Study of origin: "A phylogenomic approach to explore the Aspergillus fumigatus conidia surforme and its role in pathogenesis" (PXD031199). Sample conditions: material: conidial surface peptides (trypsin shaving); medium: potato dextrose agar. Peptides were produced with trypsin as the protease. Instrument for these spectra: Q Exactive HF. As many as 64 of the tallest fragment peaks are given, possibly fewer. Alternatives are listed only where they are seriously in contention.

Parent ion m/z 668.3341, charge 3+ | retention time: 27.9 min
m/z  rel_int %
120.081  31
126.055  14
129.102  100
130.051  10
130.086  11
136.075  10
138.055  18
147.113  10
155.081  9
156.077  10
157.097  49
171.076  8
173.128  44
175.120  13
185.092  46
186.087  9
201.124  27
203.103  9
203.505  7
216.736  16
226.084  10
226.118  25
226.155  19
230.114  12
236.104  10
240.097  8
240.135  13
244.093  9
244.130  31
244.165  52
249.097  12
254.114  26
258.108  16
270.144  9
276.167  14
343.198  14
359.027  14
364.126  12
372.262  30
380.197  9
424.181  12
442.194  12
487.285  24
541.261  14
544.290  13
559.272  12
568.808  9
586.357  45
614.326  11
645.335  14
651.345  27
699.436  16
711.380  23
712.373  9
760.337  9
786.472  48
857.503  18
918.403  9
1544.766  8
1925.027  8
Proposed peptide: SPSSTVTEENNASIVDKPK
Probability: 0.99
Molecular formula: C83H139N23O34
Calculated mass: 2001.9855 Da
Precursor mass error: -2.5 ppm
Share of listed intensity explained: 52%
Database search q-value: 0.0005
Measured neutral mass: 2001.980 Da
Termini: one end was not made by the enzyme
Fragment annotation:
y1-H2O	129.102
y1-NH3	130.086
y1	147.113
a2	157.097
b2	185.092
y2-H2O	226.155
a3	244.130
y2	244.165
b3-H2O	254.114
int(VDK)	343.198
y3	372.262
b5-H2O	442.194
y4	487.285
b6-H2O	541.261
b6	559.272
y5	586.357
y6	699.436
y7	786.472
y8	857.503
b9	918.403